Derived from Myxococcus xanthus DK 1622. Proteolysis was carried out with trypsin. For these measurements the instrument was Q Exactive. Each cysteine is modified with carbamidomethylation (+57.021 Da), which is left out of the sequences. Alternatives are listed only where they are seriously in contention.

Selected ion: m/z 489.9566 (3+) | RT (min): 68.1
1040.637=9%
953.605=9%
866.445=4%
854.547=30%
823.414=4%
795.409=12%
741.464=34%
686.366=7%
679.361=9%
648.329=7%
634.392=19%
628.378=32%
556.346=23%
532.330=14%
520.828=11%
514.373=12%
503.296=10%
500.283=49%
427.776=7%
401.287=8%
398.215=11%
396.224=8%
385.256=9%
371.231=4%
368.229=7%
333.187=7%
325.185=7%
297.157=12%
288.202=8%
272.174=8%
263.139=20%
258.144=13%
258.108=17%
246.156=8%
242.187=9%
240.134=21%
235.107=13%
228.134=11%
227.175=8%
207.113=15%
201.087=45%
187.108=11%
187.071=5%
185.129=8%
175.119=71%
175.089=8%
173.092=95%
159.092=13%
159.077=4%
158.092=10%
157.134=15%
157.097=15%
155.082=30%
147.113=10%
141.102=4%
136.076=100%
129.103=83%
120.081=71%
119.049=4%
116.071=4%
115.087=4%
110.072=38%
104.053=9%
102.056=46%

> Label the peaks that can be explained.
Imm-E = 102.06, y1-17 = 158.09, a2 = 173.09, y1 = 175.12, b2 = 201.09, int GVA = 228.13, int VAS-18 = 240.13, b3 = 258.11, int VAS = 258.14, y6(2+) = 371.23, y7(2+) = 427.78, y4 = 500.28, y9(2+) = 520.83, y10(2+) = 556.35, y5 = 628.38, y12(2+) = 634.39, y6 = 741.46, y7 = 854.55

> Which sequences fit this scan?
* AEGVASVLLKPLDR [0.99]

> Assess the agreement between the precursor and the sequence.
A theoretical m/z of 489.9558 puts the error at +1.6 ppm.

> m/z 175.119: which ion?
m/z 175.119 is assigned as y1, that is, the last residue (R), charge 1+.

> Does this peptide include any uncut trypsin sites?
None present.

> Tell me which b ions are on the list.
b2 and b3.